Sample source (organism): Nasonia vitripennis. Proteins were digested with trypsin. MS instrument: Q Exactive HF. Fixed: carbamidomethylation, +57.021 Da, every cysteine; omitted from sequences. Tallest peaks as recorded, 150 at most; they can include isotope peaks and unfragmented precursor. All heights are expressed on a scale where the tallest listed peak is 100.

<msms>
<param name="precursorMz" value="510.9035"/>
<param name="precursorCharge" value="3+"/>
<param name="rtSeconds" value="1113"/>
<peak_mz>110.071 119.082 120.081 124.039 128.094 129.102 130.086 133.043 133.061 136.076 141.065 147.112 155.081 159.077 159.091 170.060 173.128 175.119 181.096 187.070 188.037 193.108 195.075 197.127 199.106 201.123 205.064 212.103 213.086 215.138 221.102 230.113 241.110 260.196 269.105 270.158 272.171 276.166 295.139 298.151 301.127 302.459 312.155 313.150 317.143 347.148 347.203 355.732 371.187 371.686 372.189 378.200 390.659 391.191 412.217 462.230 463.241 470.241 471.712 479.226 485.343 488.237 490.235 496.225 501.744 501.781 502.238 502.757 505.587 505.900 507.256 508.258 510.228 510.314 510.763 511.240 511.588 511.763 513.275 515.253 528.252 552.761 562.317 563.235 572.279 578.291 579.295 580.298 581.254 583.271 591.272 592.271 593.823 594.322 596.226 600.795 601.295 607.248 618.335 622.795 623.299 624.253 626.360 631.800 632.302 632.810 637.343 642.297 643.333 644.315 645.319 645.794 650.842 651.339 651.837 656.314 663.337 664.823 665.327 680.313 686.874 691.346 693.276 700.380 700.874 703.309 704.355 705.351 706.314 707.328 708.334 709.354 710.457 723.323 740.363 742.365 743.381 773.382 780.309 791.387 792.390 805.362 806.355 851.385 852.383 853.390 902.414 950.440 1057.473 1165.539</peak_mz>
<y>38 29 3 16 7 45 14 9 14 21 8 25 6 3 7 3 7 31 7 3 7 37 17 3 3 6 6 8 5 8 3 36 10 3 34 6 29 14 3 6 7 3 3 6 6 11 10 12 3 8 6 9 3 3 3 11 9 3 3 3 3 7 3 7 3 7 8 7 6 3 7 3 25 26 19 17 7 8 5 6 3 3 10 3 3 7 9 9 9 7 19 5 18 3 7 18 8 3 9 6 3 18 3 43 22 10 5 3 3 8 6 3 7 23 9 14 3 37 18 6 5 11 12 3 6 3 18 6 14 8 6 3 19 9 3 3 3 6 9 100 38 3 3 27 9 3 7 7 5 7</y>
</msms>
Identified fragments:
y1: 175.119
y3: 463.241
y4: 562.317
y5: 691.346
y6: 851.385
y7: 950.440
y10: 1165.539
y10(2+): 583.271
y11(2+): 631.800
b2: 269.105
b6: 581.254
b7: 680.313
y11-H2O(2+): 622.795
b6-H2O: 563.235
a2: 241.110
internal-PGG: 212.103
internal-PGGT: 313.150
internal-PGGTV: 412.217
imm H: 110.071
imm C(cam): 133.043
y11-H2O(2+) iso1: 623.299
y11(2+) iso1: 632.302
y11(2+) iso2: 632.810
y6 iso1: 852.383
y6 iso2: 853.390
Leading candidate: HMPGGTVCEVCKR, near certain
Matched intensity: 21% | Precursor neutral mass: 1529.689 Da
Probably mixed in: TQSLEDTAR, 2+, precursor 510.75. Ions: b2 230.113, b3 317.143, y3 347.203, y4 462.230, y5 591.272, y6 704.355, y7 791.387